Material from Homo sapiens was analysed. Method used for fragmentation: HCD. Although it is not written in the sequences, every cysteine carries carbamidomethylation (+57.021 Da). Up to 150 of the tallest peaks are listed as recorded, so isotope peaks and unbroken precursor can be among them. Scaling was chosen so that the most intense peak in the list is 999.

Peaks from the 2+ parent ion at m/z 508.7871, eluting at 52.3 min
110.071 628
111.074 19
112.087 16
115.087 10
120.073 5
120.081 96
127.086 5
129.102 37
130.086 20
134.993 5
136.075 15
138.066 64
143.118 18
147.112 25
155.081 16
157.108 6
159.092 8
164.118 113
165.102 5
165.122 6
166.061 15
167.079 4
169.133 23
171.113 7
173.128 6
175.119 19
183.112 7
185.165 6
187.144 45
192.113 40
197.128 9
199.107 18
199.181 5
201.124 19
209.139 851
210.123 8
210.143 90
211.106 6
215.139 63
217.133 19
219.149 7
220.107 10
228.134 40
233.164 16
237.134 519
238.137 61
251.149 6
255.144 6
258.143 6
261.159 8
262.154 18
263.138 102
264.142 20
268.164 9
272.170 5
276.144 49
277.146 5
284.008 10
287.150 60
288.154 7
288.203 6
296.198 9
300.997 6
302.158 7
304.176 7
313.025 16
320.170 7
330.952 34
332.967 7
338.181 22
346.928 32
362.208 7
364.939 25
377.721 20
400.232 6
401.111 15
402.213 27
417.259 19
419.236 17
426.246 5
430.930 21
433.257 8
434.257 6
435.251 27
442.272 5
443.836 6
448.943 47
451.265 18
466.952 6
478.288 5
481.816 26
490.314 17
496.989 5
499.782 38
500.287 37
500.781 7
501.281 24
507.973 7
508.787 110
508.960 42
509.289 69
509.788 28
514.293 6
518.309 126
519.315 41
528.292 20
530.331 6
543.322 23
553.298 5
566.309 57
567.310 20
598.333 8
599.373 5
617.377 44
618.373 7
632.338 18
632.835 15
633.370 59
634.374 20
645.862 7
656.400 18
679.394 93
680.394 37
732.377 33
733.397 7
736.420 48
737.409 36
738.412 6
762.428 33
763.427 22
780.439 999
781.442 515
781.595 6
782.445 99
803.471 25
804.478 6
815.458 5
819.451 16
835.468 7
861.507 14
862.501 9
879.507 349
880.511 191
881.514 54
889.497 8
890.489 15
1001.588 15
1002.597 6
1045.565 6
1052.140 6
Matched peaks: 263.14 is y2; 419.24 is y3; 566.31 is y4; 679.39 is y5; 780.44 is y6; 879.51 is y7; 237.13 is b2; 338.18 is b3; 451.27 is b4; 598.33 is b5; 377.72 is b6++; 426.25 is b7++; 402.21 is y3-NH3; 762.43 is y6-H2O; 320.17 is b3-H2O; 433.26 is b4-H2O; 217.13 is b4-H2O++; 736.42 is b6-H2O; 737.41 is b6-NH3; 209.14 is a2; 499.78 is prec-H2O++; 508.79 is prec++; 173.13 is int VT-CO; 183.11 is int VT-H2O; 187.14 is int TL-CO; 197.13 is int TL-H2O; 201.12 is int VT; 215.14 is int TL; 233.16 is int LF-CO; 261.16 is int LF; 304.18 is int FR; 362.21 is int TLF; 417.26 is int LFR; 518.31 is int TLFR; 110.07 is immonium H; 112.09 is immonium R-NH3; 120.08 is immonium F; 111.07 is immonium H iso1; 210.14 is a2 iso1; 238.14 is b2 iso1; 264.14 is y2 iso1; 500.29 is prec-H2O++ iso1; 509.29 is prec++ iso1; 509.79 is prec++ iso2; 519.32 is int TLFR iso1; 567.31 is y4 iso1; 680.39 is y5 iso1; 738.41 is b6-NH3 iso1; 763.43 is y6-H2O iso1; 781.44 is y6 iso1; 782.45 is y6 iso2; 880.51 is y7 iso1; 881.51 is y7 iso2
Proposed peptide: HVTLFRPF, probability 99%
Share of listed intensity explained: 78% | Source protein: Chondroitin sulfate N-acetylgalactosaminyltransferase 2 (CSGALNACT2, Q8N6G5) | Protein positions: 247-254 | Protein's organism: Homo sapiens | Precursor neutral mass: 1015.560 Da | Residues whose order the peaks leave open: none